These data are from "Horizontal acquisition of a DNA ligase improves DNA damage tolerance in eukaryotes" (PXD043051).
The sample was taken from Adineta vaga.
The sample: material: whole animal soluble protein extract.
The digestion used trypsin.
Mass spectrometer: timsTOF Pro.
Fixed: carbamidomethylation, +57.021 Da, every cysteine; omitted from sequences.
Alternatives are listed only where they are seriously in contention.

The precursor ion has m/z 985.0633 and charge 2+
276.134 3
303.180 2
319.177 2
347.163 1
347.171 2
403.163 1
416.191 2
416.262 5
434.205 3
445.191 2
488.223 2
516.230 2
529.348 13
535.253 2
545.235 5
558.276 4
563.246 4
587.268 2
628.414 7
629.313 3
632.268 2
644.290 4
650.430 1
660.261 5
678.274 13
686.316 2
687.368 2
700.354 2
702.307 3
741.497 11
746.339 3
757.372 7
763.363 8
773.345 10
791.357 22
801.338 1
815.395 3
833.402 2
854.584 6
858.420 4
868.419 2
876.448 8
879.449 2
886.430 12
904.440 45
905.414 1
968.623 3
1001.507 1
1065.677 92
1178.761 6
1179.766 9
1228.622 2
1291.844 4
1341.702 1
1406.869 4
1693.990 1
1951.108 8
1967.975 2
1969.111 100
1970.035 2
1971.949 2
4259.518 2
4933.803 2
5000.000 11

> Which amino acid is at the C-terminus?
R (arginine).

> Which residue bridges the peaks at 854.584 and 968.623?
It works out to 114.039, which fits asparagine (N) (residue mass 114.043).

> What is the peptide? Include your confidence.
- FGAASEDLLPNILVLLQR - 99%

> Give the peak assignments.
1969.111 precursor, 1065.677 y9, 904.440 b9, 791.357 b8, 678.274 b7, 529.348 y4, 886.430 b9-H2O, 741.497 y6, 773.345 b8-H2O, 763.363 a8, 876.448 a9, 628.414 y5, 854.584 y7, 1178.761 y10, 416.262 y3, 660.261 b7-H2O, 545.235 b6-H2O, 1406.869 y12, 1291.844 y11, 563.246 b6, 968.623 y8, 276.134 b3, 434.205 b5, 1228.622 b12, 347.171 b4, 416.191 b5-H2O, 535.253 a6, 303.180 y2, 319.177 a4, 445.191 int. SEDL, 1693.990 y15, 1341.702 b13